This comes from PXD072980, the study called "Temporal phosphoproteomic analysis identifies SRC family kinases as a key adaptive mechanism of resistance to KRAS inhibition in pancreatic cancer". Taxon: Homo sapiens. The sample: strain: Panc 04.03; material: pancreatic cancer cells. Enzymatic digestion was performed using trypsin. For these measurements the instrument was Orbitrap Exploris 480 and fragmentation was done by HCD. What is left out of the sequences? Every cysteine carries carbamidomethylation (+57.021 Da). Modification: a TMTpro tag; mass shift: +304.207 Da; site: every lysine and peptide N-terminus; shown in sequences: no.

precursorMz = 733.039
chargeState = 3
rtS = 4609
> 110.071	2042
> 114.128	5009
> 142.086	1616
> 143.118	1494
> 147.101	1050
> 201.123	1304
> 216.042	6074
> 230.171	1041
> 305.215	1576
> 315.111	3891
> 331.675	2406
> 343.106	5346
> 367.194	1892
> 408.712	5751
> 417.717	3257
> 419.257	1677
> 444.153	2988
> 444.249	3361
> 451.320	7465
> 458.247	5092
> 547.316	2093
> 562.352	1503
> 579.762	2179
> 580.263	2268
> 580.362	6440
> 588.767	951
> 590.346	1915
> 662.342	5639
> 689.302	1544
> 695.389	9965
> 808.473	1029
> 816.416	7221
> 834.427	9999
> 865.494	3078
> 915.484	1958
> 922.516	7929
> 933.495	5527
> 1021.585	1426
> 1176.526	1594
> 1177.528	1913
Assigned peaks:
834.427  b5
695.389  y3
922.516  y6
451.320  y1
816.416  b5-H2O
580.362  y2
216.042  imm Y(ph)
662.342  b3
933.495  b6
343.106  internal VY(+79.97)
315.111  internal VY(+79.97)-CO
865.494  y5
444.153  internal TVY(+79.97)
547.316  b2
915.484  b6-H2O
1177.528  b7 M+1
419.257  b1
1176.526  b7
305.215  tag ion
562.352  y2-H2O
1021.585  y7
201.123  internal TV
808.473  y4
Rank 1: NQDATVY(+79.97)VGGLDEK (0.99)
Modifications: phosphorylation on Y7
Explained intensity: 69%
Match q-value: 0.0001
Species: Homo sapiens